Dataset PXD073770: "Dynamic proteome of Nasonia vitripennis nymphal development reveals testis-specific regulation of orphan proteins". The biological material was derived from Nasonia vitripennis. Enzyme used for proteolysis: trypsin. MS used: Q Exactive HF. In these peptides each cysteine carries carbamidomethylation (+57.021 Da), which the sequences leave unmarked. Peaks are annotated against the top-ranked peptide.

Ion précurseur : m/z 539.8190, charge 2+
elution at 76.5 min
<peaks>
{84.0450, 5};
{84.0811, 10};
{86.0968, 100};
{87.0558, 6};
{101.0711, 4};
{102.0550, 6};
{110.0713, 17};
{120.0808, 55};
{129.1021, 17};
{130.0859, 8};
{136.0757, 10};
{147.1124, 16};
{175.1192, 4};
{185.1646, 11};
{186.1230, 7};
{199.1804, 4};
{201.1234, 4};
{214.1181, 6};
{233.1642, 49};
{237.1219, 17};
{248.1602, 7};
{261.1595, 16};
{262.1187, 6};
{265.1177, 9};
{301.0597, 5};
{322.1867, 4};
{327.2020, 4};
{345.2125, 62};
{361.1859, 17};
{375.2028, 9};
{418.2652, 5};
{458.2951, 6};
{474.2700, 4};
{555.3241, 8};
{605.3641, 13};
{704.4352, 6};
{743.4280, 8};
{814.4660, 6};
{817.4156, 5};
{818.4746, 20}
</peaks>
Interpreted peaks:
84.0811: Imm-K-NH3
86.0968: Imm-L/I
87.0558: Imm-N
120.0808: Imm-F
129.1021: y1-H2O+
130.0859: y1-NH3+
147.1124: y1+
186.1230: internal NV-CO
214.1181: internal NV
233.1642: a2+
248.1602: y2+
261.1595: b2+
262.1187: internal FN
327.2020: y3-H2O+
345.2125: y3+
361.1859: internal FNV
375.2028: b3+
458.2951: y4+
474.2700: b4+
605.3641: y5+
704.4352: y6+
818.4746: y7+
Sequence: LFNVFIPTK [99%]
Monoisotopic mass: 1077.6223 Da
Precursor error: +1.1 ppm
Bonds covered: 7 of 8
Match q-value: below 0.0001
Protein: Vitellogenin domain-containing protein (A0A7M7G6M5)
Location: 879-887
Observed mass: 1077.623 Da
Stretches of unproven order: L1-F2